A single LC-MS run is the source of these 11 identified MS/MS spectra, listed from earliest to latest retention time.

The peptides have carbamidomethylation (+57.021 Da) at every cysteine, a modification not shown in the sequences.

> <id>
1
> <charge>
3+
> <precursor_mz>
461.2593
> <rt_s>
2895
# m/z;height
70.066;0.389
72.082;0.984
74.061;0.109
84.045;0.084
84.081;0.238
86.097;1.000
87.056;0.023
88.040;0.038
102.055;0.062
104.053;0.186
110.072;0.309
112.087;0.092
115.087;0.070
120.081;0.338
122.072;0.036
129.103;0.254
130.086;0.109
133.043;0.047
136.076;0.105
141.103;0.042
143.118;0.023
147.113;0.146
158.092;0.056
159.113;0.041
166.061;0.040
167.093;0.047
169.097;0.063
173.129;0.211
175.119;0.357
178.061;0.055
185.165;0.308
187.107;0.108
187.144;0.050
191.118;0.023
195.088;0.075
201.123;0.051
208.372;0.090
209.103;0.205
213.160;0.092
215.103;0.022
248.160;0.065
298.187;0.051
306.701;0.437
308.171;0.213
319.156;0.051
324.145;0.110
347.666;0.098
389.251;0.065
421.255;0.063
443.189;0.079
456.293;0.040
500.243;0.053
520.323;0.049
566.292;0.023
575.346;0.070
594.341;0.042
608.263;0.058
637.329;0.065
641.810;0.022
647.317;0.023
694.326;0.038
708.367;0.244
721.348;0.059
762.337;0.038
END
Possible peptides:
1. GHDRLDLSVTIR: 90%
Fragment ions: imm V (72.082) | imm T (74.061) | imm L/I (86.097) | imm D (88.040) | imm H (110.072) | imm R-NH3 (112.087) | y1-NH3 (158.092) | a2 (167.093) | y1 (175.119) | b2 (195.088) | b6++ (347.666) | y3 (389.251) | int(DRLD) (500.243) | y5 (575.346) | y10++ (594.341) | b6 (694.326)

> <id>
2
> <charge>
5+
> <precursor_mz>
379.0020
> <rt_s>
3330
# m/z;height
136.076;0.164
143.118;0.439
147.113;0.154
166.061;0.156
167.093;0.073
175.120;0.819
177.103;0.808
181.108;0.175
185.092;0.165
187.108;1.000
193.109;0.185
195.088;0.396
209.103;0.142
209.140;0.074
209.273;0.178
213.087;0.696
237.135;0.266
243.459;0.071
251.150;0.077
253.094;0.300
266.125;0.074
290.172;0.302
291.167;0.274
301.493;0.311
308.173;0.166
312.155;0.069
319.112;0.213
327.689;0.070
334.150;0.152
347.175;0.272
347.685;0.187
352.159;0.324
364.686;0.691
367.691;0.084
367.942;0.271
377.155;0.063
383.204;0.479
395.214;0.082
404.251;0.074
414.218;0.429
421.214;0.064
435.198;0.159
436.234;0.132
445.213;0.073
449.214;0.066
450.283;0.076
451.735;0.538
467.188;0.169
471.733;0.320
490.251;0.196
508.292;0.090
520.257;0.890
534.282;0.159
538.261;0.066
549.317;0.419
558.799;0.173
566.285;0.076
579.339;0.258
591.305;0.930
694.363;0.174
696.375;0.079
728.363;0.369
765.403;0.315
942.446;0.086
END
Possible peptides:
1. GFGHIGIAVPDVHGACKR: 90%
Fragment ions: y1 (175.120) | a2 (177.103) | y6+++ (243.459) | int(HGA) (266.125) | int(GHI) (308.173) | int(VPD) (312.155) | y9+++ (347.175) | int(DVH) (352.159) | y6++ (364.686) | y7++ (414.218) | int(PDVH) (449.214) | y8++ (471.733) | y9++ (520.257) | y4 (534.282) | y5 (591.305) | y6 (728.363)

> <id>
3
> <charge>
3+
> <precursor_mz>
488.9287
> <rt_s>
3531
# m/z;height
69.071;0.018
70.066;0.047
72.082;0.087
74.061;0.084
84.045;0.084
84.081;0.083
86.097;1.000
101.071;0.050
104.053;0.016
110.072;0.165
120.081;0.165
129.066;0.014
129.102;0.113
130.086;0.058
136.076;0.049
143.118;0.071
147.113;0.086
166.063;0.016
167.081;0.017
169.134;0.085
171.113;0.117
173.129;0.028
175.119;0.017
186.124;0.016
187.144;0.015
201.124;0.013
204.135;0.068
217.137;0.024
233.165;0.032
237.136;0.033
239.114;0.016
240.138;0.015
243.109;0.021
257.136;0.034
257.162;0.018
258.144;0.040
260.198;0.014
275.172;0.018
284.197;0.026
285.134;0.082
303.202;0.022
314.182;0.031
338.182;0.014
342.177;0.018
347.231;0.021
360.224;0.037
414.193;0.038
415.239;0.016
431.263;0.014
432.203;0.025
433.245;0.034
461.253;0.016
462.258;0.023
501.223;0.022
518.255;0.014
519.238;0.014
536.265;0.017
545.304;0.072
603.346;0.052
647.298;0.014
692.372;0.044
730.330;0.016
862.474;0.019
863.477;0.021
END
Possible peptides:
1. HFFSQTLGLGTQK isolated at M+1: 90%
Fragment ions: y1++ (74.061) | imm Q-NH3 (84.045) | imm K-NH3 (84.081) | imm L/I (86.097) | imm Q (101.071) | imm H (110.072) | imm F (120.081) | y1-H2O (129.102) | y1-NH3 (130.086) | int(LG-CO) (143.118) | y1 (147.113) | int(LG) (171.113) | a2 (257.136) | y2-H2O (257.162) | y2-NH3 (258.144) | y2 (275.172) | int(LGL) (284.197) | b2 (285.134) | b3-H2O (414.193) | b3 (432.203) | y4 (433.245) | b4-H2O (501.223) | b4 (519.238) | b10-NH3++ (536.265) | y6 (603.346) | b5 (647.298) | b6-H2O (730.330)

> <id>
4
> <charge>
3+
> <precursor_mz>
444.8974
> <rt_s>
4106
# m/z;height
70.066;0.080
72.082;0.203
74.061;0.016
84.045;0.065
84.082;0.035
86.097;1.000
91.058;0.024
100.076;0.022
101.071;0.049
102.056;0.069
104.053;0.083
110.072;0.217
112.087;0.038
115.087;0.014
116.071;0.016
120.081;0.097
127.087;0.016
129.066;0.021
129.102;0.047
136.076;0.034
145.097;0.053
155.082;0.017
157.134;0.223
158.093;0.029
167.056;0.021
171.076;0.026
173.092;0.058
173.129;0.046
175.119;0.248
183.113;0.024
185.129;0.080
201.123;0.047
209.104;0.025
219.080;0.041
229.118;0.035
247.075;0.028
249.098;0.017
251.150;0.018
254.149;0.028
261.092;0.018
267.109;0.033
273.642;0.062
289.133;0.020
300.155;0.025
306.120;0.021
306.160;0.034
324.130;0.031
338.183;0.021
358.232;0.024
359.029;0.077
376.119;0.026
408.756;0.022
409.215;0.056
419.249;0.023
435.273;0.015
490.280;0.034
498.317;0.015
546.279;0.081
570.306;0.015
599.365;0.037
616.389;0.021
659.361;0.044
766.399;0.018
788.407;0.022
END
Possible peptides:
1. LALDMEIHAYR isolated at M+1: 90%
Fragment ions: imm E-H2O (84.045) | imm L/I (86.097) | imm E (102.056) | imm M (104.053) | imm H (110.072) | imm R-NH3 (112.087) | imm Y (136.076) | a2 (157.134) | y1-NH3 (158.093) | y1 (175.119) | b2 (185.129) | int(LD-CO) (201.123) | int(HA) (209.104) | int(DM-CO) (219.080) | int(LD) (229.118) | int(DM) (247.075) | int(IH) (251.150) | int(ME) (261.092) | y4++ (273.642) | int(ALD) (300.155) | y2 (338.183) | int(DME) (376.119) | y3 (409.215) | y4 (546.279) | y5 (659.361) | y6 (788.407)

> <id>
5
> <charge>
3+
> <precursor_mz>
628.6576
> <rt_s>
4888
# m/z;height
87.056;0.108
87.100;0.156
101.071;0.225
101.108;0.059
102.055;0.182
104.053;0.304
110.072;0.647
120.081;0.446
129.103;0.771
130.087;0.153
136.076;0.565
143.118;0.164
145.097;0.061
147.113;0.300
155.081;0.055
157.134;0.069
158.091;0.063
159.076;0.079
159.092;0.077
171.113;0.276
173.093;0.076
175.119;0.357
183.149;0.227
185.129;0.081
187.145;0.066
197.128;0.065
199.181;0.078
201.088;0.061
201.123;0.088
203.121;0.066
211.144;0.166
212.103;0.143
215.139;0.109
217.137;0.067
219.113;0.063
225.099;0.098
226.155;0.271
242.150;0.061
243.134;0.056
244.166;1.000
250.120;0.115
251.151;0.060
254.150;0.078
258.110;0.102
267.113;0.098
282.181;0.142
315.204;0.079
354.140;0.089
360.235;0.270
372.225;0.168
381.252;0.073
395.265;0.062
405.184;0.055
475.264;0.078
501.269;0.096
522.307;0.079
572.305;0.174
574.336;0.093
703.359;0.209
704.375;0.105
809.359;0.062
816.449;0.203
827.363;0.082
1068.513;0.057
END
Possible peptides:
1. LGTAMSHEIQLMAEGAPK: 99%
Fragment ions: imm Q (101.071) | imm K (101.108) | imm E (102.055) | imm M (104.053) | imm H (110.072) | y1-H2O (129.103) | y1-NH3 (130.087) | a2 (143.118) | y1 (147.113) | b2 (171.113) | y2-H2O (226.155) | y2 (244.166) | b3-H2O (254.150) | int(AEG) (258.110) | y3 (315.204) | int(SHE) (354.140) | y4 (372.225) | b8-H2O++ (405.184) | y5 (501.269) | y6 (572.305) | b8-H2O (809.359) | b8 (827.363) | b10 (1068.513)

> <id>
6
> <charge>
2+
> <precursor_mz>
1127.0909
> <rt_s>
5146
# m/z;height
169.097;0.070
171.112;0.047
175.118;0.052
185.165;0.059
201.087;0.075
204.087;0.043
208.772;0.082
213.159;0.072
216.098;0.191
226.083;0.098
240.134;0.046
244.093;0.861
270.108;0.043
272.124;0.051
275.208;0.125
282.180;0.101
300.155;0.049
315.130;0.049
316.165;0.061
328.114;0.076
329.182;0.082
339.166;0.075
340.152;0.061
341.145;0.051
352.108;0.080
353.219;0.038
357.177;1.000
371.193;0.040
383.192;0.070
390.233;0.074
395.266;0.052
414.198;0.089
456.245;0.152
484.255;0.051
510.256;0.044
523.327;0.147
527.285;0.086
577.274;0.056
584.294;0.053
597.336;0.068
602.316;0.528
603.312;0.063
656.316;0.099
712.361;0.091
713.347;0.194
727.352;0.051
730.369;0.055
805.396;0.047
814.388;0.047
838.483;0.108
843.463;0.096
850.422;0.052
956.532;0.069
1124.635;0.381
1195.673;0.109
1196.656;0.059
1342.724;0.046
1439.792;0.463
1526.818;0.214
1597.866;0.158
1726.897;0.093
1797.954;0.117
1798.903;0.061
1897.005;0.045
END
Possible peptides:
1. NEIVAEASPFAPALLQPDDKK: 99%
Fragment ions: int(AP) (169.097) | int(VA) (171.112) | int(IV-CO) (185.165) | int(AE) (201.087) | int(IV) (213.159) | a2 (216.098) | b2-H2O (226.083) | int(APA) (240.134) | b2 (244.093) | int(AEA) (272.124) | y2 (275.208) | int(PAL) (282.180) | int(VAE) (300.155) | int(PFA) (316.165) | int(PDD) (328.114) | a3 (329.182) | b3-H2O (339.166) | b3-NH3 (340.152) | int(QPD) (341.145) | int(APAL) (353.219) | b3 (357.177) | int(VAEA) (371.193) | y3 (390.233) | int(PALL) (395.266) | b4 (456.245) | int(PFAPA) (484.255) | b5-NH3 (510.256) | int(PALLQ) (523.327) | b5 (527.285) | y5-H2O (584.294) | int(PFAPAL) (597.336) | y5 (602.316) | b6 (656.316) | y6-H2O (712.361) | y6-NH3 (713.347) | b7 (727.352) | y6 (730.369) | b8 (814.388) | y7 (843.463) | y8 (956.532) | y10 (1124.635) | y11 (1195.673) | y12 (1342.724) | y13 (1439.792) | y14 (1526.818) | y15 (1597.866) | y16 (1726.897) | y17 (1797.954) | y18 (1897.005)

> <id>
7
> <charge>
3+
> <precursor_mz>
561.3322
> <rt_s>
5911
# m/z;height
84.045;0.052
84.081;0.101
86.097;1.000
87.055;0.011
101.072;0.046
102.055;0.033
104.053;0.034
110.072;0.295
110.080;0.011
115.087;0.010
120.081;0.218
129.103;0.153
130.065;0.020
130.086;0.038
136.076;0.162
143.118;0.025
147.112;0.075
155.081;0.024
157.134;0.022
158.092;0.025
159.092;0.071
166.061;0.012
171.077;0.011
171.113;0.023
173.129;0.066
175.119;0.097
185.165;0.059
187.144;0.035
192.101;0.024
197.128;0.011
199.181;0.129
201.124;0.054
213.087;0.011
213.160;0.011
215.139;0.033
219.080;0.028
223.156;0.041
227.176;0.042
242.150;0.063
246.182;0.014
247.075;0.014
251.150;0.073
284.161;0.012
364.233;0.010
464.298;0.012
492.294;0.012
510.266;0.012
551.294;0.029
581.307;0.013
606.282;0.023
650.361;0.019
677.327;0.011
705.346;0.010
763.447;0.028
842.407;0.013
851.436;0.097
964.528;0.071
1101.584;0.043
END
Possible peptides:
1. ILAGILHLGNVAFTSR: 90%
Fragment ions: imm L/I (86.097) | imm N (87.055) | imm H (110.072) | imm F (120.081) | int(GI-CO) (143.118) | y1-NH3 (158.092) | int(GI) (171.113) | y1 (175.119) | a2 (199.181) | int(LH-CO) (223.156) | b2 (227.176) | int(LAG) (242.150) | int(LH) (251.150) | int(ILH) (364.233) | y4 (510.266) | y10++ (551.294) | y5 (581.307) | y8 (851.436) | y9 (964.528) | y10 (1101.584)

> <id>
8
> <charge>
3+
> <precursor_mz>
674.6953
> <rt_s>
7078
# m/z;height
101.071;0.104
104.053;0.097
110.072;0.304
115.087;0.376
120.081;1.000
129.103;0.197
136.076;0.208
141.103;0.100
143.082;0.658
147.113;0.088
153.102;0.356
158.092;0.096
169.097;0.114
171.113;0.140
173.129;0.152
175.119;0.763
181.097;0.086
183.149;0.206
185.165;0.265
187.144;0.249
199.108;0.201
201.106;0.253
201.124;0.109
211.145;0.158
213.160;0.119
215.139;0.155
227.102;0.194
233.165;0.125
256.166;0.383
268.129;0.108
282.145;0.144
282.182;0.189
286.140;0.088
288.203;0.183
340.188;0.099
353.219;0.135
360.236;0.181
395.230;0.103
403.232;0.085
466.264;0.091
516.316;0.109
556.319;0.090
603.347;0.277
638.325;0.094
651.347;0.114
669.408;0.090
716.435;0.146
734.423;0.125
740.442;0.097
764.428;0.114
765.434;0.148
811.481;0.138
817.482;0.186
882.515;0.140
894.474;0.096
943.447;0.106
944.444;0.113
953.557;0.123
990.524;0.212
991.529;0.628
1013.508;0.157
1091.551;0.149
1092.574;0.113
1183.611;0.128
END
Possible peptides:
1. VLPMPTSIGIFLDYDKGR: 90%
Fragment ions: imm M (104.053) | imm F (120.081) | imm Y (136.076) | y1-NH3 (158.092) | y1 (175.119) | a2 (185.165) | b2 (213.160) | int(PTS-H2O) (268.129) | int(PTS) (286.140) | y3 (360.236) | y5 (638.325) | y8 (1013.508) | y10 (1183.611)

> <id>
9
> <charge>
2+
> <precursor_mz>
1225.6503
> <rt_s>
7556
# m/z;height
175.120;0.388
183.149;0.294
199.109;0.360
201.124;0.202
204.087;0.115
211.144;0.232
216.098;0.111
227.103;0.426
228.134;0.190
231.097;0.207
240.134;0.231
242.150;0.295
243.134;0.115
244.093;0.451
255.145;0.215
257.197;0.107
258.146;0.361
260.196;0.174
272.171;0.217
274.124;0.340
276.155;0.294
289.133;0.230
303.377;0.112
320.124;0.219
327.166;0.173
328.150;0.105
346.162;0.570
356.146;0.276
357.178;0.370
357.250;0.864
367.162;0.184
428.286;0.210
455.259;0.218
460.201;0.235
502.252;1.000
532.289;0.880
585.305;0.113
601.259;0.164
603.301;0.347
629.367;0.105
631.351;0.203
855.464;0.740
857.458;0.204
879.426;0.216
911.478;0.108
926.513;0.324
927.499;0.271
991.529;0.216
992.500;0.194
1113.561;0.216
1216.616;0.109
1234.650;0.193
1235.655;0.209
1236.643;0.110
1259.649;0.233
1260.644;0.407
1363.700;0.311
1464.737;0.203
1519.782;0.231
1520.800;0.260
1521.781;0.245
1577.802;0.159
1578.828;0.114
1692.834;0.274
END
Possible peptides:
1. ICKPLHELIMQLLEETPEEK: 90%
Fragment ions: y2-H2O (258.146) | b2 (274.124) | y2 (276.155) | y4 (502.252) | y5 (603.301) | b8 (991.529) | parent-H2O++ (1216.616) | b10 (1235.655) | b11 (1363.700)

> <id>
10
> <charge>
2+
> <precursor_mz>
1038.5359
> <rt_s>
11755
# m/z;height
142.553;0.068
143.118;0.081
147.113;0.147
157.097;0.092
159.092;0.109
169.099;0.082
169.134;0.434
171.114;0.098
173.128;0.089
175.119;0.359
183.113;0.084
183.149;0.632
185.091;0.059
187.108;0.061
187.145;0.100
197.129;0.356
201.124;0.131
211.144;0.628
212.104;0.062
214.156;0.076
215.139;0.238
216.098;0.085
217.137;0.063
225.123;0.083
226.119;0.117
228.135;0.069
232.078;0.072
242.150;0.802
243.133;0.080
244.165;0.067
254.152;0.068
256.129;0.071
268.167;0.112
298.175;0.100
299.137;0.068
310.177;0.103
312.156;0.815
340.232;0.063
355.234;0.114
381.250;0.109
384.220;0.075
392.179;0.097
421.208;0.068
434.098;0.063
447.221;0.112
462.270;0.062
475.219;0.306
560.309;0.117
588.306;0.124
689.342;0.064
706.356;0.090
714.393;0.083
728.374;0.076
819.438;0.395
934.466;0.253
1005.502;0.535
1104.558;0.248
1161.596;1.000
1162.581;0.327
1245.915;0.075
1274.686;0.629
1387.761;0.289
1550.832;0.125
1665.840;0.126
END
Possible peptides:
1. ITPVDYLLGVADLTGELMR: 90%
Fragment ions: y1 (175.119) | a2 (187.145) | b2-H2O (197.129) | b2 (215.139) | int(GVA) (228.135) | int(TPV) (298.175) | int(PVD) (312.156) | int(DYL) (392.179) | int(PVDY) (475.219) | int(PVDYL) (588.306) | b6 (689.342) | y6 (706.356) | y7 (819.438) | y8 (934.466) | y9 (1005.502) | y11 (1161.596) | y12 (1274.686) | y13 (1387.761) | y14 (1550.832) | y15 (1665.840)

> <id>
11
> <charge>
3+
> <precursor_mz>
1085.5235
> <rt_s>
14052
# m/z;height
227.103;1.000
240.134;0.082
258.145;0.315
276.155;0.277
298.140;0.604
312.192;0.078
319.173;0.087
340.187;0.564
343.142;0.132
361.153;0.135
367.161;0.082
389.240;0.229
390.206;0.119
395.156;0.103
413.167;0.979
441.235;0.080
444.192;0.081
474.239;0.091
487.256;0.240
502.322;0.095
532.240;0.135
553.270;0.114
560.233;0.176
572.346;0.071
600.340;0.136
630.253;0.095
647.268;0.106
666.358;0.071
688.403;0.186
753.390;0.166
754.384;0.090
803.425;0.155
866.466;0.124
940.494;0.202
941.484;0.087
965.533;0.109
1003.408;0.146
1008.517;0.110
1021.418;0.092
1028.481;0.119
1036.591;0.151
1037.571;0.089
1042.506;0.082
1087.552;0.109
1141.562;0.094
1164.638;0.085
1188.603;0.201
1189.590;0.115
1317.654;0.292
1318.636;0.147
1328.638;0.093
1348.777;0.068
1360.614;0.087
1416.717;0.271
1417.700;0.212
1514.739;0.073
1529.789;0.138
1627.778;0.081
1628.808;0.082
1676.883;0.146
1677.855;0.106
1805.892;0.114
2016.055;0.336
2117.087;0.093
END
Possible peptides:
1. SMPEADFSSWTPLEFLVETFHDWIIEK: 99%
Fragment ions: y2-H2O (258.145) | y2 (276.155) | int(PEA) (298.140) | int(TPL) (312.192) | int(PLE) (340.187) | int(SSW-H2O) (343.142) | int(SSW) (361.153) | y3 (389.240) | int(PEAD) (413.167) | int(TPLE) (441.235) | int(PLEF) (487.256) | y4 (502.322) | int(PEADF) (560.233) | int(PLEFL) (600.340) | int(PEADFS) (647.268) | y5 (688.403) | y6 (803.425) | y7 (940.494) | y16++ (1008.517) | y8 (1087.552) | y9 (1188.603) | y10 (1317.654) | y11 (1416.717) | y12 (1529.789) | parent++ (1627.778) | y13 (1676.883) | y14 (1805.892) | y16 (2016.055) | y17 (2117.087)

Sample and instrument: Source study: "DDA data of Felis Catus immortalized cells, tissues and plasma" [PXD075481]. Source organism: Felis catus. Conditions of this sample: material: brain tissue; health: healthy. Digestion of the proteins employed trypsin. For these measurements the instrument was Q Exactive HF and fragmentation was done by HCD.